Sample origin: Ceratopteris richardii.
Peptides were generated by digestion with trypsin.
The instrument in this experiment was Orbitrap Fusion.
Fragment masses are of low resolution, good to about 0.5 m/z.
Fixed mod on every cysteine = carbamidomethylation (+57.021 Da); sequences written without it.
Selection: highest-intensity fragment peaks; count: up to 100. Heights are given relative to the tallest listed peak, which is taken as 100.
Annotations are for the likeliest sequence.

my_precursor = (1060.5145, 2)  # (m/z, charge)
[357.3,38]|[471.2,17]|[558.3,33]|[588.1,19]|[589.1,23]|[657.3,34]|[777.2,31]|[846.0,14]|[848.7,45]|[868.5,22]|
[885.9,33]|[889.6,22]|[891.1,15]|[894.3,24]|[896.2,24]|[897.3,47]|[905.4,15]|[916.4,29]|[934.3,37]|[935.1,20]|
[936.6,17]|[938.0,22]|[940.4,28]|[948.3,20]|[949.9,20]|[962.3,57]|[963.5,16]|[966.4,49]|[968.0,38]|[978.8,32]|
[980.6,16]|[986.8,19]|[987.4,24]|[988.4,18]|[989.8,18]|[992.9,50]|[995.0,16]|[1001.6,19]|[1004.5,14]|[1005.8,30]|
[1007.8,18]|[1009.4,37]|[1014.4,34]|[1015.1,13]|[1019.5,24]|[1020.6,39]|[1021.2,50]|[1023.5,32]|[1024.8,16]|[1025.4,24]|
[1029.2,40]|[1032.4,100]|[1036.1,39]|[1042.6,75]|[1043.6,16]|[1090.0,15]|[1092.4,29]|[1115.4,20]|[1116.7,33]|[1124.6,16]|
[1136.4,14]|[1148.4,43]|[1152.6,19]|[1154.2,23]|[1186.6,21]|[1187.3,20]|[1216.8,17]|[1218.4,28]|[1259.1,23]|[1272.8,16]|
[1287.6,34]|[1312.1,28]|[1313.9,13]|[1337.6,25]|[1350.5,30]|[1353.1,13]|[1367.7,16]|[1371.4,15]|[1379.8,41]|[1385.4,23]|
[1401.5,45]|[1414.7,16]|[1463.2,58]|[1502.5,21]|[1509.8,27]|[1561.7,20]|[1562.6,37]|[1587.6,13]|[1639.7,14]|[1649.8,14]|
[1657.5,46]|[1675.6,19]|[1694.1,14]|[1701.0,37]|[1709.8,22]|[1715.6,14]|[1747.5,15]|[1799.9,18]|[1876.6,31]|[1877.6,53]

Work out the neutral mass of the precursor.
The calculation (m/z − 1.00728) × 2 returns 2119.014 Da.

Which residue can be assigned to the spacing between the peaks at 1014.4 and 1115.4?
Taking the difference yields 101.0, in agreement with threonine (T), residue mass 101.0.

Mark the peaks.
357.3 → y3
471.2 → y5
558.3 → y6
657.3 → y7
1014.4 → y10
1115.4 → y11
1186.6 → y12
1287.6 → y13
1401.5 → y14
1701.0 → y16
966.4 → y18^2
934.3 → b7
1350.5 → b11
1562.6 → b13
1649.8 → b14
1876.6 → b17
588.1 → b4-H2O
916.4 → b7-H2O
987.4 → b8-H2O
1218.4 → b10-NH3

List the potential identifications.
[Acetyl]-M[Oxidation]ETWLNTATEDIVSGGLPK
Posterior probability: 0.99

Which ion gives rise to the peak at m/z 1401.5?
Assignment for m/z 1401.5: y14, i.e. the last 14 residues (NTATEDIVSGGLPK), charge 1+.

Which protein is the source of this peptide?
Pyruvate kinase (KP509_39G012000, A0A8T2PYX1), residues 1 to 19.

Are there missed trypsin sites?
Missed sites: 0.